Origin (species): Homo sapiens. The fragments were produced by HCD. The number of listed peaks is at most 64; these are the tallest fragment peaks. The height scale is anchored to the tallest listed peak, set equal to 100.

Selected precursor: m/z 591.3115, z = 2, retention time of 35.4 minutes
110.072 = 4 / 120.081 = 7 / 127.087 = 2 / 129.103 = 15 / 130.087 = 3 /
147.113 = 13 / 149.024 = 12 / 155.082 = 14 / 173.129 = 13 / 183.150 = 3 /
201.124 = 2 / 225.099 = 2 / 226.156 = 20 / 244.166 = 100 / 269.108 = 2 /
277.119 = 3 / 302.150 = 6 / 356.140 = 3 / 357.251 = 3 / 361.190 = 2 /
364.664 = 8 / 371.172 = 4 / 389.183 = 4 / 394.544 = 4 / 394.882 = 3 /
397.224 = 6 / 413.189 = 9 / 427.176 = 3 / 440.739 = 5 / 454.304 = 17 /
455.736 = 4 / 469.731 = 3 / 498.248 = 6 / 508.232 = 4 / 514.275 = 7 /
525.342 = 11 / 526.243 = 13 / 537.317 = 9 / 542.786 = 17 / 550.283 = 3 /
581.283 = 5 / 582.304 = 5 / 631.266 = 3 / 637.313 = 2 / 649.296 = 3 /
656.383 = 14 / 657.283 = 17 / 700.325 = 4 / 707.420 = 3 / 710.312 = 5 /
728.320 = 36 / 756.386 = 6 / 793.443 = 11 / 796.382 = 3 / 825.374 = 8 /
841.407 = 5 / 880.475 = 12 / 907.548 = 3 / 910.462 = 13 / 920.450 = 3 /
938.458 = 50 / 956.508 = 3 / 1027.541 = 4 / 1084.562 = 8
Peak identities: 147.11: y1 +K, 244.17: y2 +P, 357.25: y3 +L, 454.30: y4 +P, 525.34: y5 +A, 656.38: y6 +M, 793.44: y7 +H, 397.22: y7²⁺, 880.48: y8 +S, 440.74: y8²⁺, 1027.54: y9 +F, 514.28: y9²⁺, 1084.56: y10 +G, 542.79: y10²⁺, 155.08: b2 +PG, 302.15: b3 +F, 389.18: b4 +S, 526.24: b5 +H, 657.28: b6 +M, 728.32: b7 +A, 364.66: b7²⁺, 825.37: b8 +P, 413.19: b8²⁺, 938.46: b9 +L, 469.73: b9²⁺, 129.10: y1-H2O, 130.09: y1-NH3, 226.16: y2-H2O, 371.17: b4-H2O, 508.23: b5-H2O, 710.31: b7-H2O, 920.45: b9-H2O, 127.09: a2, 361.19: a4, 498.25: a5, 700.33: a7, 910.46: a9, 582.30: precursor-H2O²⁺, 225.10: internal SH, 269.11: internal HM, 356.14: internal SHM, 427.18: internal SHMA, 110.07: H immonium, 120.08: F immonium
Peptide: PGFSHMAPLPK, probability 0.99
PTMs: none | Precursor error: +1.8 ppm | Share of listed intensity explained: 85% | Source protein: Apolipoprotein F (APOF, Q13790) | Position in protein: 74-84 | Protein's organism: Homo sapiens | Precursor neutral mass: 1180.608 Da